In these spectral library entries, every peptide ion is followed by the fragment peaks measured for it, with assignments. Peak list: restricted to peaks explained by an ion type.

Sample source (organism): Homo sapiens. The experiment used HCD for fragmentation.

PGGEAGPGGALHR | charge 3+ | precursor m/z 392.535
110.072 10 immonium H
127.087 11 a2
155.081 21 b2
156.592 4 y2++
158.093 5 y1-NH3
173.092 6 int(EA-CO)
175.119 55 y1
201.087 7 int(EA)
212.103 20 b3
213.134 7 y3++
244.092 6 int(GGE)
248.653 4 y4++
251.150 4 int(LH)
269.124 7 int(GPGG)
277.163 5 y5++
283.140 5 int(AGPG)
294.167 4 y2-H2O
312.177 31 y2
323.134 6 b4-H2O
341.145 22 b4
354.200 31 y7++
382.710 6 y8++
394.172 15 b5-H2O
408.235 5 y3-NH3
412.179 5 b5
425.261 30 y3
441.208 4 a6
451.193 26 b6-H2O
469.203 29 b6
496.298 15 y4
553.320 45 y5
593.316 4 y6-NH3
610.341 100 y6
662.287 6 b9-H2O
707.393 24 y7
764.416 11 y8
Reliability: secure

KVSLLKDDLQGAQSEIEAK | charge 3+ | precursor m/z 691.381
129.102 100 y1-H2O
130.086 8 y1-NH3
147.113 17 y1
200.139 9 y2-H2O
200.175 4 a2
201.124 11 y2-NH3
210.160 3 b2-H2O
211.144 6 b2-NH3
216.098 6 int(QS)
217.082 3 int(SE)
218.150 22 y2
228.171 7 b2
242.186 5 int(LK)
243.134 3 int(EI)
257.124 3 int(QGA)
298.176 5 b3-NH3
314.208 3 int(SLL)
329.182 8 y3-H2O
344.157 6 int(GAQS)
347.192 10 y3
428.286 3 b4
460.277 9 y4
472.239 4 int(LKDD)
513.376 4 a5
541.371 9 b5
676.351 13 y6
787.382 5 y7-NH3
804.412 6 y7
875.447 6 y8
899.519 3 b8
932.469 24 y9
1012.609 4 b9
1043.499 6 y10-NH3
1060.528 5 y10
1156.579 3 y11-NH3
1403.667 4 y13
Reliability: secure

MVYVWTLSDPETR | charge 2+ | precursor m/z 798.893
136.076 38 immonium Y
159.092 7 immonium W
175.119 15 y1
187.144 13 int(TL-CO)
197.128 7 int(TL-H2O)
203.121 26 a2
215.139 5 int(TL)
231.116 40 b2
235.143 8 int(VY-CO)
263.138 8 int(VY)
276.166 22 y2
394.178 60 b3
465.251 8 a4
493.248 15 b4
502.261 100 y4
617.296 5 y5
704.322 28 y6
817.404 27 y7
918.455 49 y8
1104.536 77 y9
1203.598 21 y10
1366.664 8 y11
Reliability: secure

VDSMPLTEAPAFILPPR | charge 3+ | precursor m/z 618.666
102.056 20 immonium E
120.081 74 immonium F
141.103 20 int(AP-CO)
169.098 39 int(AP)
175.120 27 y1
183.150 18 int(PL-CO)
187.108 10 a2
211.145 14 int(PL)
215.103 30 b2
231.097 8 int(TE)
240.135 14 int(APA)
272.171 9 y2
284.124 16 b3-H2O
302.136 37 b3
316.167 10 int(PAF)
352.199 13 y3-NH3
369.225 100 y3
441.239 19 int(PLTE)
455.780 16 y8++
482.310 67 y4
512.276 12 int(PLTEA)
595.394 35 y5
742.464 31 y6
813.508 15 y7
910.554 46 y8
1211.682 11 y11
Reliability: secure

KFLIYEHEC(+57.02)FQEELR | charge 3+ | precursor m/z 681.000
175.119 32 y1
233.164 25 int(FL-CO)
249.100 9 int(EH-H2O)
259.144 15 b2-NH3
261.160 37 int(FL)
267.108 17 int(EH)
276.170 19 b2
288.203 50 y2
371.243 16 b3-H2O
372.227 8 b3-NH3
389.253 15 b3
417.244 18 y3
430.171 17 int(YEH)
546.286 28 y4
624.275 54 y9++
674.343 25 y5
675.329 36 parent-NH3+++
770.328 52 y11++
770.831 59 y11++ 13C
821.423 36 y6
826.870 51 y12++
883.415 76 y13++
956.951 72 y14++
957.451 100 y14++ 13C
981.445 65 y7
1110.485 67 y8
1247.550 44 y9
1376.605 25 y10
1539.636 26 y11
Reliability: secure

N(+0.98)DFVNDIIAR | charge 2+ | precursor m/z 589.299
120.081 63 immonium F
175.119 12 y1
219.149 18 int(FV-CO)
231.061 29 b2
246.155 12 y2
247.142 4 int(FV)
343.161 6 int(NDI)
350.134 10 a3
359.240 13 y3
378.129 25 b3
449.203 3 a4
472.324 24 y4
477.199 4 b4
587.352 20 y5
684.372 7 y6-NH3
701.393 100 y6
800.461 47 y7
914.427 2 b8-H2O
947.531 12 y8
Reliability: probable